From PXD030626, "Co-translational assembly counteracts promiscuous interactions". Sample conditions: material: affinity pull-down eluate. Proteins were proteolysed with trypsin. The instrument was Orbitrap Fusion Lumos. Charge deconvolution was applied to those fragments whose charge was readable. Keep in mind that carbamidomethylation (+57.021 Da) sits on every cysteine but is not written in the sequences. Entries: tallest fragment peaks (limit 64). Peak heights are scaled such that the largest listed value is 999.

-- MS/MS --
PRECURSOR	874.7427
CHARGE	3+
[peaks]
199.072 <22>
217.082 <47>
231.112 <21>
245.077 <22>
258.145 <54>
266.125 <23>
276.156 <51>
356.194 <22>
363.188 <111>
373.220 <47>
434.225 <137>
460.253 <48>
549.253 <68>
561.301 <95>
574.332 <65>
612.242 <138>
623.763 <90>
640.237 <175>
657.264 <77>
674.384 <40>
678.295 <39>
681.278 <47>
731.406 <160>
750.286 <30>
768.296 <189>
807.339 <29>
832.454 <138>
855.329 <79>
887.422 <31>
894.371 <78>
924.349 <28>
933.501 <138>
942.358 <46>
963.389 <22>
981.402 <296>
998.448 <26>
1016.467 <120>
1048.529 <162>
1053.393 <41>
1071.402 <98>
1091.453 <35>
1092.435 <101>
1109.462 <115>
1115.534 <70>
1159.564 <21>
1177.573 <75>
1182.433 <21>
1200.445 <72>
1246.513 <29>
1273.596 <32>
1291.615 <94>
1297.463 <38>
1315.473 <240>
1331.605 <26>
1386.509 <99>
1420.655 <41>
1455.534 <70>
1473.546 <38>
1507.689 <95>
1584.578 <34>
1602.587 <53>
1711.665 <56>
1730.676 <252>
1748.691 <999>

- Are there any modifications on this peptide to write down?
  No.

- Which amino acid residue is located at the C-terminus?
  R, arginine.

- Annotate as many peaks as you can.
  356.194	y3-NH3
373.220	y3
460.253	y4
561.301	y5
674.384	y6
731.406	y7
832.454	y8
887.422	b8
933.501	y9
998.448	b9-H2O
1016.467	b9
1048.529	y10
1115.534	b10
1159.564	y11-H2O
1177.573	y11
1273.596	y12-H2O
1291.615	y12
1331.605	b12
1420.655	y13
1507.689	y14

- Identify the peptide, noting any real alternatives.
  KKNESNDAEVSENEDTTGLTSPTR
P(correct): 99%
Next best: none close

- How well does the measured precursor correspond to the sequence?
  Referenced to the computed m/z of 874.7424, the error is +0.4 ppm.